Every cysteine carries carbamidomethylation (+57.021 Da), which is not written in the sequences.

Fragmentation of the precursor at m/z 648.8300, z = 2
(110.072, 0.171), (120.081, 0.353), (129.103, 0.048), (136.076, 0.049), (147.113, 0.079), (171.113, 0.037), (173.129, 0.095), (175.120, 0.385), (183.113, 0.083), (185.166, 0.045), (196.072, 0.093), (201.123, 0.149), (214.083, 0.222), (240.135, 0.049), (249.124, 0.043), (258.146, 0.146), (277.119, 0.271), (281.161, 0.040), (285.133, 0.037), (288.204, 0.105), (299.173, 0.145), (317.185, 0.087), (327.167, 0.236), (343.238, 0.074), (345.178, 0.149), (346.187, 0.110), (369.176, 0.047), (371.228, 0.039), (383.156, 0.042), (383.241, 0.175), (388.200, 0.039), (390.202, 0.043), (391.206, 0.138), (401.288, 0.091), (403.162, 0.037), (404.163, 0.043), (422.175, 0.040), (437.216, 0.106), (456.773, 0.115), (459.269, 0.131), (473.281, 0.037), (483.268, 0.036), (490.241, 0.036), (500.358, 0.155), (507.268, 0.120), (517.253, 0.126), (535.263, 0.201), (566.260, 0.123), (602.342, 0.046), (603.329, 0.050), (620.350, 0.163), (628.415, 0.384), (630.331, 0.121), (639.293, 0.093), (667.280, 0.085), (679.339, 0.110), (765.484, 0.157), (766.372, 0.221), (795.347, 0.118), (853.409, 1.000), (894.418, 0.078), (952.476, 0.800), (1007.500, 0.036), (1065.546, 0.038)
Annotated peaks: y7+ = 853.409, y8+ = 952.476, y1+ = 175.120, immonium F = 120.081, internal EF = 277.119, b4-H2O+ = 327.167, b3-H2O+ = 214.083, y6+ = 766.372, internal SI = 201.123, b4+ = 345.178, y4+ = 566.260, y5+ = 679.339, y3+ = 437.216, internal SI-CO = 173.129, a4+ = 317.185, internal SI-H2O = 183.113, internal EF-CO = 249.124, internal IEF = 390.202, y9+ = 1065.546, b10+ = 1007.500
Match: GSSIVSSIEFDR
Match confidence: 0.99
Elemental formula: C55H89N15O21
Explained intensity: 52%
Protein: E3 ubiquitin-protein ligase COP1 (COP1, Q8NHY2)
Protein's organism: Homo sapiens

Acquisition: Sample origin: Homo sapiens. The spectra were recorded with HCD fragmentation.